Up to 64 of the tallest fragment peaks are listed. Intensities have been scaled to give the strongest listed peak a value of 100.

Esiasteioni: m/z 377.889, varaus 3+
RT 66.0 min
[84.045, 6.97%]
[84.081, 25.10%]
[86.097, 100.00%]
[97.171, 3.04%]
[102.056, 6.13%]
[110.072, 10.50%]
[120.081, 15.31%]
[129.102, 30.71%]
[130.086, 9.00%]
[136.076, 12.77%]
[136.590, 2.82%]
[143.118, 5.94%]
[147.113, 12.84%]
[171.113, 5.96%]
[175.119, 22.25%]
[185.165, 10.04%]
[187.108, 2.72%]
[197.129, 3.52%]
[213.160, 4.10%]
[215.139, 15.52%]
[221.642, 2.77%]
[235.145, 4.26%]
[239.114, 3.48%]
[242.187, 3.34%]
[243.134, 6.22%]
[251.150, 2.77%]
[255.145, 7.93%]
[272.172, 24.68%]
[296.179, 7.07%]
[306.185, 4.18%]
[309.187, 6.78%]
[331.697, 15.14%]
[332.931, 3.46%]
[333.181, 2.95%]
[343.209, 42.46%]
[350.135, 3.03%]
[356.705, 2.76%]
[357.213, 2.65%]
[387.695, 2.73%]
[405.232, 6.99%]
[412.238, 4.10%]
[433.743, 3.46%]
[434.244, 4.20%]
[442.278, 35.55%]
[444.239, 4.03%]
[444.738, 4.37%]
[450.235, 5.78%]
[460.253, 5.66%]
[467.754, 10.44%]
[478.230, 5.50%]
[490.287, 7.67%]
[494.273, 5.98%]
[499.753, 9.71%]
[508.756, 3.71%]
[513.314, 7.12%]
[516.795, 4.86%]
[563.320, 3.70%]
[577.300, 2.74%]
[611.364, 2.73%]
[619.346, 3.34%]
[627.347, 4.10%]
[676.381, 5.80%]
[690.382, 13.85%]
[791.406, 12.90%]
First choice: VLKDYAVAPR
P(correct): 0.99
Chemical formula: C52H86N14O14; Explained intensity: 59%; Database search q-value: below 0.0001; Neutral mass: 1130.645 Da
Fragment assignments: 86.097 is immonium L/I; 343.209 is y(3); 442.278 is y(4); 84.081 is immonium K-NH3; 272.172 is y(2); 175.119 is y(1); 690.382 is b(6); 791.406 is y(7); 136.076 is immonium Y; 185.165 is a(2); 255.145 is y(2)-NH3; 513.314 is y(5); 171.113 is internal AV; 143.118 is internal AV-CO; 676.381 is y(6); 460.253 is y(8)^2; 478.230 is internal KDYA; 516.795 is y(9)^2; 213.160 is b(2); 242.187 is internal LK; 619.346 is b(5); 350.135 is internal DYA; 136.590 is y(2)^2; 221.642 is y(4)^2; 387.695 is y(7)-NH3^2; 357.213 is internal LKD

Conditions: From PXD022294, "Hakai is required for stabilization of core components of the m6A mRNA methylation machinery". The sample originates from Drosophila melanogaster. Sample conditions: strain: S2R+; material: cells; genotype: control knockdown (lacZ dsRNA). The peptides come from proteins digested with trypsin. Fragmentation was carried out by HCD, with Q Exactive Plus as the instrument.